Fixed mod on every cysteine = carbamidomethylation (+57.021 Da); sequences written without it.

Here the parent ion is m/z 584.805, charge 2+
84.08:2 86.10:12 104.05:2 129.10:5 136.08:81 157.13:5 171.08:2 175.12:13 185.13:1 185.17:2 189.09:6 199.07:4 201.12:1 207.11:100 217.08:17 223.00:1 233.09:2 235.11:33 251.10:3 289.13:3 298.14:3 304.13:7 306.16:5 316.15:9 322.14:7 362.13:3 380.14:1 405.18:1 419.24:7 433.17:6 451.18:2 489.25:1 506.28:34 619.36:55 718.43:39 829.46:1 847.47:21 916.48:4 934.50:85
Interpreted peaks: 86.10 = imm L/I, 104.05 = imm M, 136.08 = imm Y, 175.12 = y1, 189.09 = internal SE-CO, 199.07 = internal SE-H2O, 201.12 = internal LS, 207.11 = a2, 217.08 = internal SE, 233.09 = internal YS-H2O, 235.11 = b2, 251.10 = internal YS, 289.13 = y2-NH3, 298.14 = internal SEV-H2O, 304.13 = b3-H2O, 306.16 = y2, 316.15 = internal SEV, 322.14 = b3, 362.13 = internal YSE-H2O, 380.14 = internal YSE, 419.24 = y3, 433.17 = b4-H2O, 451.18 = b4, 489.25 = y4-NH3, 506.28 = y4, 619.36 = y5, 718.43 = y6, 829.46 = y7-H2O, 847.47 = y7, 934.50 = y8
Potential peptides:
1. AYSEVLSLMR, firm, 99%
Elemental formula: C51H85N13O16S
Explained intensity: 96%
Cleavages seen: 8 of 9
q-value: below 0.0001
Protein's organism: Nitrososphaera viennensis
Measured neutral mass: 1167.595 Da

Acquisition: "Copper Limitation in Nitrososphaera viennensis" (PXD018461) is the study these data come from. Species: Nitrososphaera viennensis EN76. Sample details: strain: EN76; material: cells; treatment: copper limitation (TETA chelator); time: 13 days; extract: TRIzol protein extract. Digestion protease: trypsin. Run on Q Exactive Plus. Where isotope peaks gave a fragment's charge, it was converted to its singly charged m/z.